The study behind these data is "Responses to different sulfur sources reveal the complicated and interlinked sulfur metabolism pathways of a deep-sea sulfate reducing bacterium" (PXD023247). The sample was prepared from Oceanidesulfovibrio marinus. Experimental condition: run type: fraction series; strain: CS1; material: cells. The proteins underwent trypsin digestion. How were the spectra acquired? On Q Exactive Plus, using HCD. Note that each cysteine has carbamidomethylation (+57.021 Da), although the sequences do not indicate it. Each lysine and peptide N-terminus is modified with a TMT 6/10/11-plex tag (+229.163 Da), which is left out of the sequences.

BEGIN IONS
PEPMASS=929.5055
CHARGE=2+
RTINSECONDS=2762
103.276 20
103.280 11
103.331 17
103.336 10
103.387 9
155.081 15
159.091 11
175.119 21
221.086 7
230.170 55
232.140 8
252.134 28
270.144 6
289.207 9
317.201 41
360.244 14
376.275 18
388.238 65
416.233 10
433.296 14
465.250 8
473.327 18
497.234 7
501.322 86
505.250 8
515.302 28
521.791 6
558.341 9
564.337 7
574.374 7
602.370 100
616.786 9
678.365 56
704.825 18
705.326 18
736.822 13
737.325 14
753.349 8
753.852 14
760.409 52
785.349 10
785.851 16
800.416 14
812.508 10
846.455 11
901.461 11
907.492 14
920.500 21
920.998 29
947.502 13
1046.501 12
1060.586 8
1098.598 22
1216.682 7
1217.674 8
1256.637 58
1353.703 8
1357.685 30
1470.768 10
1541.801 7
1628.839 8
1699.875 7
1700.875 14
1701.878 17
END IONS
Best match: SAITPLGNDLAASWGR (very strong, 99%)
Theoretical neutral mass: 1856.9948 Da
Precursor mass error: +0.9 ppm
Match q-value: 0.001
Protein match: 3-oxoacyl-[acyl-carrier-protein] synthase 2 (fabF, A0A6P1ZNP1)
Protein positions: 12-27
Protein's organism: Oceanidesulfovibrio marinus
Neutral mass: 1856.996 Da
Explained peaks:
immonium W: 159.091
y1: 175.119
tag ion: 230.170
y2: 232.140
a1: 289.207
b1: 317.201
a2: 360.244
b2: 388.238
a3: 473.327
internal-PLGND: 497.234
b3: 501.322
y4: 505.250
a4: 574.374
b4: 602.370
y7: 760.409
b6: 812.508
prec-H2O^2: 920.500
prec-NH3^2: 920.998
y10: 1046.501
b9: 1098.598
y12: 1256.637
y13: 1357.685
y14: 1470.768
y15: 1541.801